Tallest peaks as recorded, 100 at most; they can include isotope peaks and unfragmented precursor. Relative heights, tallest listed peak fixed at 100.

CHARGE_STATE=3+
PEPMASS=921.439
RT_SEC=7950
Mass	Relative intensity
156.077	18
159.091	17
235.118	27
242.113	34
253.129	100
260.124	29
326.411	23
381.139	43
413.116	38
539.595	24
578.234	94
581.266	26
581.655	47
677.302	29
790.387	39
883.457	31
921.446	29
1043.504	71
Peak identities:
y5+ 578.234
y6+ 677.302
y7+ 790.387
b8+ 883.457
b9+ 1043.504
W immonium 159.091
Top candidate: REEAVNALC[+57.0215]WGTGGETQILVGC[+57.0215]ADR - toss-up

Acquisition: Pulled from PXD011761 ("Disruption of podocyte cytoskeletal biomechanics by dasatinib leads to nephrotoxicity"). Organism: Mus musculus. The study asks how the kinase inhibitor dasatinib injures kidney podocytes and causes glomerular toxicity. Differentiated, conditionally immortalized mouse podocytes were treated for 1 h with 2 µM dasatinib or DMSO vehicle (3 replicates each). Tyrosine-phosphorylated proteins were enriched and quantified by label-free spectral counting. The sample: strain: conditionally immortalized mouse podocyte line; material: differentiated podocytes (cultured cells); treatment: dasatinib; dose: 2 µM; time: 1 h treatment; extract: phosphotyrosine immunoprecipitation, in-gel trypsin digest. The digestion used trypsin. Data were collected on Q Exactive.